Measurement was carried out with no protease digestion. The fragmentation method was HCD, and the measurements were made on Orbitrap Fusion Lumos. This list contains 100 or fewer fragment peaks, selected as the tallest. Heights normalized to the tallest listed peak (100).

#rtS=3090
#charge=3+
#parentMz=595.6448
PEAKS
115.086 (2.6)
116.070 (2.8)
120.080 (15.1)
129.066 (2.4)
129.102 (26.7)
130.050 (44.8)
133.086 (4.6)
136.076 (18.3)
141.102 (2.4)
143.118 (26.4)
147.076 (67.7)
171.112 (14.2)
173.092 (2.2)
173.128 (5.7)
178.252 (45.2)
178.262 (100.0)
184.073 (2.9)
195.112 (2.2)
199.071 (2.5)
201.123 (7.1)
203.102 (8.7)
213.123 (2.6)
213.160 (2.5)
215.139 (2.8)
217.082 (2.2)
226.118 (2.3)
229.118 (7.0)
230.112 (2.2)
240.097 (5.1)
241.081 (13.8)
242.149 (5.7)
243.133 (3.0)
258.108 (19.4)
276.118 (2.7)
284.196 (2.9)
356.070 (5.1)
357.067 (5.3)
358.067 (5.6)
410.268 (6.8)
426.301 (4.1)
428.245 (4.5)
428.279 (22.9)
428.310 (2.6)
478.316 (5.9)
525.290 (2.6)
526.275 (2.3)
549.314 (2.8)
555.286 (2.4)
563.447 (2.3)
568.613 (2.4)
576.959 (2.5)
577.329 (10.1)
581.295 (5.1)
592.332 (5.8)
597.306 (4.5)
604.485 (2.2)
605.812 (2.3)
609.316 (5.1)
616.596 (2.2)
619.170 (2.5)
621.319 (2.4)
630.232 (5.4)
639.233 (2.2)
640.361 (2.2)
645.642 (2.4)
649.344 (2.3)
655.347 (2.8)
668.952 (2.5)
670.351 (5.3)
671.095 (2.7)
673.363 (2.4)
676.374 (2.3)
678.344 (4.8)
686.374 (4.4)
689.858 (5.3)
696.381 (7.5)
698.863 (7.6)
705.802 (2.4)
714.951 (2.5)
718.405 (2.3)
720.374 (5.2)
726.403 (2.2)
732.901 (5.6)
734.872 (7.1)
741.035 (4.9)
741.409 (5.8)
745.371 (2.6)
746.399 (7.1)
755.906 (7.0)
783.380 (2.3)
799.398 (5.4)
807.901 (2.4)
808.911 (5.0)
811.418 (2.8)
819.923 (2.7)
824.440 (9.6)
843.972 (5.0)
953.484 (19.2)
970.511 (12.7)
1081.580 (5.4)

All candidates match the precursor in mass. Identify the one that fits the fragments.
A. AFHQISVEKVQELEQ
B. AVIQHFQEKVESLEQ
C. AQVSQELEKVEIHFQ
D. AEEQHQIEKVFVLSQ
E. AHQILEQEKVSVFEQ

Answer: B
b and y ion matches: 6 for A, 13 for B, 4 for C, 2 for D and 3 for E.

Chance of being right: 99%
Peak labels: 147.076 = y(1) | 276.118 = y(2) | 807.901 = y(13)++ | 171.112 = b(2) | 284.196 = b(3) | 549.314 = b(5) | 696.381 = b(6) | 824.440 = b(7) | 953.484 = b(8) | 1081.580 = b(9) | 655.347 = b(11)++ | 698.863 = b(12)++ | 819.923 = b(14)++ | 129.066 = y(1)-H2O | 130.050 = y(1)-NH3 | 258.108 = y(2)-H2O | 799.398 = y(13)-NH3++ | 689.858 = b(12)-H2O++ | 746.399 = b(13)-H2O++ | 811.418 = b(14)-NH3++ | 143.118 = a(2) | 526.275 = internal IQHF | 120.080 = immonium F